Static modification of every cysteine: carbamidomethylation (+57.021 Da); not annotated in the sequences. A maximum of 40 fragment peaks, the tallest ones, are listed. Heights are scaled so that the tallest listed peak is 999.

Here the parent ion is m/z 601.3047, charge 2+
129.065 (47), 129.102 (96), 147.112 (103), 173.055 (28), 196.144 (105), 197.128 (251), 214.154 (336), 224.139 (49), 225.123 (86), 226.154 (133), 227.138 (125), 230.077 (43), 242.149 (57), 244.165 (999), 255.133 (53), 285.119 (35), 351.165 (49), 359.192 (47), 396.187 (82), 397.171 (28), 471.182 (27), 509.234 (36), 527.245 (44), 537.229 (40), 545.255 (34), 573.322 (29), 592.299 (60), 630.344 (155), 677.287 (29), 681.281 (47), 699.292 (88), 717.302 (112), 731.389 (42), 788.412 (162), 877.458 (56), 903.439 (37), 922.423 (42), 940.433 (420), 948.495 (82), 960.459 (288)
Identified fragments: 129.10 y1-H2O, 147.11 y1, 173.06 int GD, 214.15 a2, 224.14 b2-H2O, 225.12 b2-NH3, 226.15 y2-H2O, 227.14 y2-NH3, 230.08 int GDG, 242.15 b2, 244.17 y2, 359.19 y3, 396.19 b4-H2O, 397.17 b4-NH3, 573.32 y5, 592.30 p-H2O^2, 630.34 y6, 731.39 y7, 788.41 y8, 903.44 y9, 940.43 b10-H2O, 960.46 y10
Peptide: QIGDGTGTLDPK, secure, 99%
Elemental formula: C50H84N14O20 | Precursor error: -3.1 ppm | Matched intensity: 74% | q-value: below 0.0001 | Organism: Flavobacterium johnsoniae | Measured neutral mass: 1200.595 Da | Residues whose order the peaks leave open: Q1-I2, T8-L9

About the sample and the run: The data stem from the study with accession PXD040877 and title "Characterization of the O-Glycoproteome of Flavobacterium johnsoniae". Species of origin: Flavobacterium johnsoniae UW101. Digestion protease: trypsin. Which instrument? Orbitrap Fusion Lumos.